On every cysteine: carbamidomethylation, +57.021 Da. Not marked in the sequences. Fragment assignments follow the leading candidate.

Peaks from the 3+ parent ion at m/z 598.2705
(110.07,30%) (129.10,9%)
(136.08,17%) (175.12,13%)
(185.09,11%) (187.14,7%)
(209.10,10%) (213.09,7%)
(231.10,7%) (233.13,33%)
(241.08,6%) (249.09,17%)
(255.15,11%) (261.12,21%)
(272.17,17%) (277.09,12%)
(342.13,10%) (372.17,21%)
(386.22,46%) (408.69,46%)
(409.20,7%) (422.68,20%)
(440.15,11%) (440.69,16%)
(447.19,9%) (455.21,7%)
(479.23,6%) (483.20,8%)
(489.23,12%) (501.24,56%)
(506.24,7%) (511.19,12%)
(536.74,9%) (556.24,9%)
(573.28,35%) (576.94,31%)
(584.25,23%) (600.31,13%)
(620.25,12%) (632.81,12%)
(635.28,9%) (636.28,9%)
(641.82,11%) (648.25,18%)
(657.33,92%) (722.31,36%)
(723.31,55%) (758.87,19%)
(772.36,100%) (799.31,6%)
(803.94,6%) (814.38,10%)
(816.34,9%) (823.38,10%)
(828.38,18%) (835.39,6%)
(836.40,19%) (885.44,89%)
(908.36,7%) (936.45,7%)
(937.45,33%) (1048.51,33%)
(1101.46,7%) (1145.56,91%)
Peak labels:
110.07  immonium H
136.08  immonium Y
175.12  y1
209.10  internal AH
213.09  b2-CH4SO
233.13  internal PY-CO
249.09  a2
255.15  y2-NH3
261.12  internal PY
272.17  y2
277.09  b2
372.17  internal YAH
386.22  y3
440.15  b3
447.19  b4-CH4SO
489.23  internal PYLD
501.24  y4
573.28  y10^2
576.94  parent-CH4SO^3
584.25  b5-CH4SO
600.31  y5
620.25  a5
632.81  y11-H2O^2
641.82  y11^2
648.25  b5
657.33  y6
758.87  y13^2
772.36  y7
814.38  y14-H2O^2
823.38  y14^2
885.44  y8
908.36  b7
1048.51  y9
1145.56  y10
Interpretation: M(+15.99)EYAHPYLDGVDNPR
Reliability: very strong
Other candidates: none close
Modifications: oxidation on M1
Chemical formula: C78H113N21O26S
Calculated monoisotopic mass: 1791.7886 Da
Share of listed intensity explained: 70%
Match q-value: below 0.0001
Measured neutral mass: 1791.790 Da
Stretches of unproven order: none

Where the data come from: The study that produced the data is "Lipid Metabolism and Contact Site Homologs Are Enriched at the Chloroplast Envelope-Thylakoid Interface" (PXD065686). The sample material stems from Lathyrus oleraceus. The proteins were cleaved with trypsin. Acquisition instrument: Orbitrap Eclipse.